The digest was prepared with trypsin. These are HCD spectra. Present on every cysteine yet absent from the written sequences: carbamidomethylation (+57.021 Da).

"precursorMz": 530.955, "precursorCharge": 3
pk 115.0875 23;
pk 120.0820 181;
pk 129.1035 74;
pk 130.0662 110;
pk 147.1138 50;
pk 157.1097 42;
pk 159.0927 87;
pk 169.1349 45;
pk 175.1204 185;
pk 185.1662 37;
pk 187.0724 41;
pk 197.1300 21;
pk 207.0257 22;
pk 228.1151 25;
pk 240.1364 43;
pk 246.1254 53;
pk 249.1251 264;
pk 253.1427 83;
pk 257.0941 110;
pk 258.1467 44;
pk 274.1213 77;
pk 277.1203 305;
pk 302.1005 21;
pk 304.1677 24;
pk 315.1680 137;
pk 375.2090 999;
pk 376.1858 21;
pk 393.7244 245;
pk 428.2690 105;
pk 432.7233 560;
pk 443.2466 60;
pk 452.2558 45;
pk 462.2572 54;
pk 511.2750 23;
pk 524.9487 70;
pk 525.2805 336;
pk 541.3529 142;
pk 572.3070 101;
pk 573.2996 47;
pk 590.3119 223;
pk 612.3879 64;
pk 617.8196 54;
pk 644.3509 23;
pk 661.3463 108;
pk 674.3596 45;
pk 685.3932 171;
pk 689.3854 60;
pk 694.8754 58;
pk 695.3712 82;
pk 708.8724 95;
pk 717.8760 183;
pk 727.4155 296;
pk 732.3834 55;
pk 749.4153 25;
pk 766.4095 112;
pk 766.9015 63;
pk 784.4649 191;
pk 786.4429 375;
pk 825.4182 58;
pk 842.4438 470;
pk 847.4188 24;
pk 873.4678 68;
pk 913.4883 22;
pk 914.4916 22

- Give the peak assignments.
  imm. F 120.0820
y1-H2O 157.1097
y1 175.1204
internal AD 187.0724
internal ADD 302.1005
y4^2+ 304.1677
y6^2+ 375.2090
b4 428.2690
y7^2+ 432.7233
parent-H2O^3+ 524.9487
parent-NH3^3+ 525.2805
b5 541.3529
y10-H2O^2+ 573.2996
y4-NH3 590.3119
b6 612.3879
y11^2+ 617.8196
b12^2+ 644.3509
y5-NH3 661.3463
y12^2+ 674.3596
b13^2+ 708.8724
y13^2+ 717.8760
b7 727.4155
y6-NH3 732.3834
y6 749.4153
b8-NH3 825.4182
b8 842.4438
y7-NH3 847.4188
b9 913.4883
b9 isotope 914.4916

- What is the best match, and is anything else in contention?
  RSLALADDAAFRER - 99%

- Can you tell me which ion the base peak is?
  mz=375.2090; ion=y6^2+; description=the last 6 residues (AAFRER), charge 2+